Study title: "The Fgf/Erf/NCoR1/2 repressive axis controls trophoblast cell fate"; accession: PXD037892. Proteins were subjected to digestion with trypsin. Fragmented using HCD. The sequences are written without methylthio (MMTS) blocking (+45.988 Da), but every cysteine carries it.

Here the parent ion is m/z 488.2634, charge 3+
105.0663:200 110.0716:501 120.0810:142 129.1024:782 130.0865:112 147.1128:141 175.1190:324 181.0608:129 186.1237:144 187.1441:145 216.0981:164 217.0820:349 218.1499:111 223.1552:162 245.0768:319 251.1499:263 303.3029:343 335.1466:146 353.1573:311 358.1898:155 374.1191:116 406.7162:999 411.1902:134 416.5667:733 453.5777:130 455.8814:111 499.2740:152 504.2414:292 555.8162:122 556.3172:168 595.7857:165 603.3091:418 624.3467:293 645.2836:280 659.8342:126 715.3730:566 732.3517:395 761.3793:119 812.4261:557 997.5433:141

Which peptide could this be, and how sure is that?
SQHLGKPPEVTNR (prob. 0.99)

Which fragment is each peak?
H immonium 110.0716; y1 175.1190; internal-GK 186.1237; b2 216.0981; internal-HL-CO 223.1552; internal-HL 251.1499; b3-H2O 335.1466; b3 353.1573; y6²⁺ 358.1898; y7²⁺ 406.7162; y11³⁺ 416.5667; y9²⁺ 499.2740; y10²⁺ 555.8162; y10²⁺ M+1 556.3172; y11²⁺ 624.3467; y6 715.3730; y7 812.4261; y9 997.5433